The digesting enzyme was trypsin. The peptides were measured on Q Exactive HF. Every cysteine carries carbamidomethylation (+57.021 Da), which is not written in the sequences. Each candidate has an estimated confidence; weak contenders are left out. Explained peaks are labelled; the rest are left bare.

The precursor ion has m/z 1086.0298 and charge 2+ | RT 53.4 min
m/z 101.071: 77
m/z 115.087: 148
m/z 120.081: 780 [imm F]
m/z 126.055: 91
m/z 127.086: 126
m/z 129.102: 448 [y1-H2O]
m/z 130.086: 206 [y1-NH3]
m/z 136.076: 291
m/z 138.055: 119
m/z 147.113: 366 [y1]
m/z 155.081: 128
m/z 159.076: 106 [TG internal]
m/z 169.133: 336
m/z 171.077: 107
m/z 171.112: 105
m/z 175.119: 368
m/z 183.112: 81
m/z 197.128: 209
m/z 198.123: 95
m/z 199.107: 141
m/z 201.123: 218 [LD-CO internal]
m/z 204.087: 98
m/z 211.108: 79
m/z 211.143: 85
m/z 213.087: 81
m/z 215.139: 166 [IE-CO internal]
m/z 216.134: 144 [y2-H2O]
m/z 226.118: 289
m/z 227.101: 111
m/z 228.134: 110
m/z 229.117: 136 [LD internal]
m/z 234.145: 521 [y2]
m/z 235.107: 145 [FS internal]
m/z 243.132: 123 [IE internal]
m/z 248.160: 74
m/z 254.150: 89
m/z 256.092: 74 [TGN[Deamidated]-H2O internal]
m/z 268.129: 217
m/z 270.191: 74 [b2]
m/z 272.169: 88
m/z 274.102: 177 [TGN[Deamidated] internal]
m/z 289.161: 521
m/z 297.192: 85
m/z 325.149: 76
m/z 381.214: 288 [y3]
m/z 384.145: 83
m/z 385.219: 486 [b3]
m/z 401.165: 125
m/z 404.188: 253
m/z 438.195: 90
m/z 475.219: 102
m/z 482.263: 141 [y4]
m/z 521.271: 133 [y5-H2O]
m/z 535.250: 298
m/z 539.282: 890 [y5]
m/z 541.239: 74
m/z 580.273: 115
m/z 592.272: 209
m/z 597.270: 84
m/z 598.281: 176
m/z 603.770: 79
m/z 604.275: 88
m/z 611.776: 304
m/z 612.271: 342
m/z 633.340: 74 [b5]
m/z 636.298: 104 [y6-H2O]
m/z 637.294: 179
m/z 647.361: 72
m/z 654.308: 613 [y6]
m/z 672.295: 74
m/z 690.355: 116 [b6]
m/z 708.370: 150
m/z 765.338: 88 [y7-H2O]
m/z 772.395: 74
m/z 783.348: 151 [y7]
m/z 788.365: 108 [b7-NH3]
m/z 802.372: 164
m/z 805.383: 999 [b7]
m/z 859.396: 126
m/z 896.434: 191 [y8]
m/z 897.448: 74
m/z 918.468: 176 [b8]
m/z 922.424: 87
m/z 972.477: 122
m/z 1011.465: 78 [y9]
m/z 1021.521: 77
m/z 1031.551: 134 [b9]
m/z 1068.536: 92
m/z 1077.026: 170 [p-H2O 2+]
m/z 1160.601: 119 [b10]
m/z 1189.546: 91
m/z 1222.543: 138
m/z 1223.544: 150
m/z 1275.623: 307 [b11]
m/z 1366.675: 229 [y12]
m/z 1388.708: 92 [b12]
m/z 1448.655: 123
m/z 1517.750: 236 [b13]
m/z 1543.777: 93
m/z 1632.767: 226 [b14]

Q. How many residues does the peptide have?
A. The peptide has 19 residues.

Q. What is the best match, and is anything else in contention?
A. RLDFTGN[Deamidated]LIEDIEDGTFSK 99%

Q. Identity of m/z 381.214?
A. It is y3 at m/z 381.214: the last 3 residues (FSK), charge 1+.

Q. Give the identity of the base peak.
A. m/z 805.383 is b7: the first 7 residues (RLDFTGN), charge 1+.

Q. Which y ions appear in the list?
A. y1, y2, y3, y4, y5, y6, y7, y8, y9 and y12.